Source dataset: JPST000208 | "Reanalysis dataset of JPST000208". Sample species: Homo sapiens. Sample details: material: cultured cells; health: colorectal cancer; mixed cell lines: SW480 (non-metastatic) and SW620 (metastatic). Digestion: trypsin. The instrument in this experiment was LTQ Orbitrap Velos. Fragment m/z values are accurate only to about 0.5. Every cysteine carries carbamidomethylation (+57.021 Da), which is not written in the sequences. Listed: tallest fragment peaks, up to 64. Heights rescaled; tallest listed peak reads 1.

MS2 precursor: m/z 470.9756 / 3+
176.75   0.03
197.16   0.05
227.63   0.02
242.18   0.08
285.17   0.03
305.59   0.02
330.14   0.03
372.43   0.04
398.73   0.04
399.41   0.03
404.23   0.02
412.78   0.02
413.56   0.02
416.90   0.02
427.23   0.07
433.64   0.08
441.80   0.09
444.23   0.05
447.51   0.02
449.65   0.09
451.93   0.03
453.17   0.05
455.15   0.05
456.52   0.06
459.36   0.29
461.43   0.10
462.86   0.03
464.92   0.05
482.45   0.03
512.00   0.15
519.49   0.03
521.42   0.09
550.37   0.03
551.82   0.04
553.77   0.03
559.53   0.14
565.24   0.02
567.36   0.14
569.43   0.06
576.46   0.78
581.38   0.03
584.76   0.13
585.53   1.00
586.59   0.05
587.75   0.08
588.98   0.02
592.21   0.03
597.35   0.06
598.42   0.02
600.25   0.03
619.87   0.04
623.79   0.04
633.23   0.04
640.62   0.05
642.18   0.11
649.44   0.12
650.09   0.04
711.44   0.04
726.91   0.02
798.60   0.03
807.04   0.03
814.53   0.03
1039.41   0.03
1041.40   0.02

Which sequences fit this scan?
LKELINISKKPK [confident]

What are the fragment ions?
814.53 y7; 585.53 y10^2; 649.44 y11^2; 433.64 y11^3; 242.18 b2; 597.35 b5; 711.44 b6; 412.78 b7^2; 584.76 b10^2; 576.46 y10-H2O^2; 598.42 b5 iso1